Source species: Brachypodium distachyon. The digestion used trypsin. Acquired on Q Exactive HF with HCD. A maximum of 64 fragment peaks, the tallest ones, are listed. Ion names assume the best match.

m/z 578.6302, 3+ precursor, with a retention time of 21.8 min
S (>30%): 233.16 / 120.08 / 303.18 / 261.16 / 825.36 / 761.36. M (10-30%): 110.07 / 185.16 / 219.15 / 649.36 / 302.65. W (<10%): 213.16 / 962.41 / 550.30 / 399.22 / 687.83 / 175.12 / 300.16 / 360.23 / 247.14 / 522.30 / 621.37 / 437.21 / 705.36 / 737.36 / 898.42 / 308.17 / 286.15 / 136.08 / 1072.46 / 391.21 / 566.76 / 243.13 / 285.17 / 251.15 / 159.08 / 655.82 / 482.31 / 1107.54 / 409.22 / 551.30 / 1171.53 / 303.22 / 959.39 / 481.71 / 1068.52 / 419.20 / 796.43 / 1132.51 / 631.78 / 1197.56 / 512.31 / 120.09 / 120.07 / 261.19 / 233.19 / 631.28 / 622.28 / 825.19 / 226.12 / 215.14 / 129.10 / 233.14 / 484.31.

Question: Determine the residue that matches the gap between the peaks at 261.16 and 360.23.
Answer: Between the peaks lies a gap of 99.07, matching valine (V), for which the residue mass is 99.07.

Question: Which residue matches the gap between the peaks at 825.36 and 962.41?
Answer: The residue mass of histidine (H) is 137.06, which matches the gap of 137.05.

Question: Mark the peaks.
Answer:
y1 +R: 175.12
y2 +Q: 303.18
y6: 825.36
y7 +H: 962.41
y7²⁺: 481.71
y9 +GL: 1132.51
y9²⁺: 566.76
y11²⁺ +IE: 687.83
y12²⁺ +V: 737.36
b2 +IF: 261.16
b3 +V: 360.23
y2-H2O: 285.17
y2-NH3: 286.15
y6-CH4SO: 761.36
y7-CH4SO: 898.42
y9-CH4SO: 1068.52
y10-CH4SO: 1197.56
y10-H2O²⁺: 622.28
y12-CH4SO²⁺: 705.36
a2: 233.16
VI-CO internal: 185.16
VI internal: 213.16
IE-CO internal: 215.14
FV-CO internal: 219.15
IE internal: 243.13
FV internal: 247.14
LH internal: 251.15
IEG internal: 300.16
GLH internal: 308.17
VIEG internal: 399.22
EGLH internal: 437.21
Imm-H: 110.07
Imm-F: 120.08
Imm-Y: 136.08

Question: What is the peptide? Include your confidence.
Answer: IFVIEGLHPM(ox)YDQR
Reliability: 99%

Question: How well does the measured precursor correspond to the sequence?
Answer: +4.7 ppm, based on a calculated m/z of 578.6275.